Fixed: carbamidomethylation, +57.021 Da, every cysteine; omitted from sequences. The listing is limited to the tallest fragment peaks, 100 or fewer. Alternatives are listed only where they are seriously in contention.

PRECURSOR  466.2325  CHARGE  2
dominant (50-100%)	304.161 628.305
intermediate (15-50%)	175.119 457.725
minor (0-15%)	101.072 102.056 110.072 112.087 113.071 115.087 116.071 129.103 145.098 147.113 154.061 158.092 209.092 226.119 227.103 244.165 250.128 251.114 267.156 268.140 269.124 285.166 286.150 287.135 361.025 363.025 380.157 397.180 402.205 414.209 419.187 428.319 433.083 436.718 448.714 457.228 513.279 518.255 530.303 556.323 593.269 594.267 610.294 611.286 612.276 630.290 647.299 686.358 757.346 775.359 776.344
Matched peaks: 175.119 y1+ | 304.161 y2+ | 419.187 y3+ | 518.255 y4+ | 647.299 y5+ | 402.205 y6++ | 285.166 b2+ | 414.209 b3+ | 513.279 b4+ | 628.305 b5+ | 757.346 b6+ | 158.092 y1-NH3+ | 286.150 y2-H2O+ | 287.135 y2-NH3+ | 267.156 b2-H2O+ | 268.140 b2-NH3+ | 397.180 b3-NH3+ | 610.294 b5-H2O+ | 101.072 a1+ | 457.228 prec-H2O++ | 457.725 prec-NH3++ | 102.056 immonium E | 112.087 immonium R-NH3
Sequence: QREVDER
Probability: 0.99
PTMs: none
Chemical formula: C36H62N14O15
Monoisotopic mass: 930.4519 Da
Share of listed intensity explained: 78%
Cleavages seen: 6 of 6
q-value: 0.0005

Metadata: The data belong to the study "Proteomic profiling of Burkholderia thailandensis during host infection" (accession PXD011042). Organisms in this study: Homo sapiens and Burkholderia thailandensis. The study applies BONCAT labelling (azidonorleucine incorporated through an engineered methionyl-tRNA synthetase, then biotin click chemistry and streptavidin enrichment) to Burkholderia thailandensis. It profiles the bacterial proteome during infection of A549 human lung epithelial cells and compares it with bacterial monoculture in LB. Input lysates and enriched eluates were analysed, with three biological replicates per condition for the quantitative comparison. The sample: extract: total lysate (input); fraction: gel band 9. Digested with trypsin. Mass spectrometer: Q Exactive.